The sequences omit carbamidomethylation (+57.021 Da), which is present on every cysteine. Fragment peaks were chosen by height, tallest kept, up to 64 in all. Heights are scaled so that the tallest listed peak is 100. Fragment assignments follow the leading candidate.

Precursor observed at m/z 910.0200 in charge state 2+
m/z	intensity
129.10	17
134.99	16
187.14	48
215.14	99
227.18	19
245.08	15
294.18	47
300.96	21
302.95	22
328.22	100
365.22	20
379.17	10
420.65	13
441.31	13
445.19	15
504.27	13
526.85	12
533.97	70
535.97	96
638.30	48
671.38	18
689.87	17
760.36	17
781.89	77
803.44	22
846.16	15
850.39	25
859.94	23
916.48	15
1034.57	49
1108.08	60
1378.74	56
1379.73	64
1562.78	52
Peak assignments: 294.18 -> y2 +FK; 365.22 -> y3 +A; 1034.57 -> y9; 1378.74 -> y12 +TDK; 689.87 -> y12^2; 215.14 -> b2 +TL; 328.22 -> b3 +L; 441.31 -> b4 +I; 671.38 -> b12^2; 129.10 -> y1-H2O; 803.44 -> y7-H2O; 187.14 -> a2; 1379.73 -> y12 13C
Peptide: TLLITDKNVQNTIAFK (confidence 90%)
Elemental formula: C82H139N21O25
Monoisotopic mass: 1818.0251 Da
Precursor error: +0.2 ppm
Intensity explained: 47%
Protein match: Hydroxyacid-oxoacid transhydrogenase, mitochondrial (hphd-1, Q9U2M4)
Location: 73-88
Protein's organism: Caenorhabditis elegans
Neutral mass: 1818.025 Da
Order not fixed by the main ion series: T1-L2, T5-K7, N8-T12, F15-K16

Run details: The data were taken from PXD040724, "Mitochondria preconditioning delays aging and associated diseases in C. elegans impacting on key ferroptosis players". The sample analysed here came from Caenorhabditis elegans. Conditions of this sample: material: whole worms; extract: tryptic digest of worm lysate. Digestion of the proteins employed trypsin. MS used: Q Exactive.